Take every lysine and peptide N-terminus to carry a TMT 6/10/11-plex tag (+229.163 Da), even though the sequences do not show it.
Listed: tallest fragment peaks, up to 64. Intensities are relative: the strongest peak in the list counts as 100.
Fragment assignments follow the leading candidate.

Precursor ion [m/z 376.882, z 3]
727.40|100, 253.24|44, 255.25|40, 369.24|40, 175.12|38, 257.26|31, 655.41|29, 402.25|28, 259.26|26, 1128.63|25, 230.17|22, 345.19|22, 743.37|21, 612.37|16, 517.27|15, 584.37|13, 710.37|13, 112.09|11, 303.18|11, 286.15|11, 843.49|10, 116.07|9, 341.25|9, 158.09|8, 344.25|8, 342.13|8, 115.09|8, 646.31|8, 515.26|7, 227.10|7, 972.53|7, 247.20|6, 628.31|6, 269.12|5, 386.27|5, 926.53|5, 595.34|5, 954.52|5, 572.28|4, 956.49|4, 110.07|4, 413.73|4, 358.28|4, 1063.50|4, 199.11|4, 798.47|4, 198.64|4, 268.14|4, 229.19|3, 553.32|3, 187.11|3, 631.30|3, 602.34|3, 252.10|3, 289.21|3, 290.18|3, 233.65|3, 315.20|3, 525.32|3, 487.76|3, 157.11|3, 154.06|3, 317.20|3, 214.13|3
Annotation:
  112.09 immonium R-NH3
  157.11 y1-H2O
  158.09 y1-NH3
  175.12 y1
  199.11 PE-CO internal
  227.10 PE internal
  230.17 cleaved tag
  233.65 b2-NH3^2
  286.15 y2-NH3
  303.18 y2
  342.13 PED internal
  358.28 a1
  386.27 b1
  402.25 y3
  413.73 b5^2
  517.27 y4
  584.37 a3
  595.34 b3-NH3
  612.37 b3
  628.31 y5-H2O
  646.31 y5
  710.37 b4-NH3
  727.40 b4
  743.37 y6
  926.53 a6
  954.52 b6
  1128.63 prec
Proposed sequence: RPEDVQR
ID confidence: 99%
Modified residues: only the fixed ones; Intensity explained: 52%; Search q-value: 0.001; Protein's organism: Pisum sativum; Order not shown by the fragments: none

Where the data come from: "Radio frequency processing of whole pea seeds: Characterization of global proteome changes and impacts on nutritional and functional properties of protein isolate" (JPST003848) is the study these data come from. Organism of origin: Lathyrus oleraceus subsp. oleraceus. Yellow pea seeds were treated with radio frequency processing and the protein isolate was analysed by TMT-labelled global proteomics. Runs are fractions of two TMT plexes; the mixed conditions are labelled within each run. Sample details: material: seed protein isolate. The digest was prepared with trypsin. The instrument used was Q Exactive.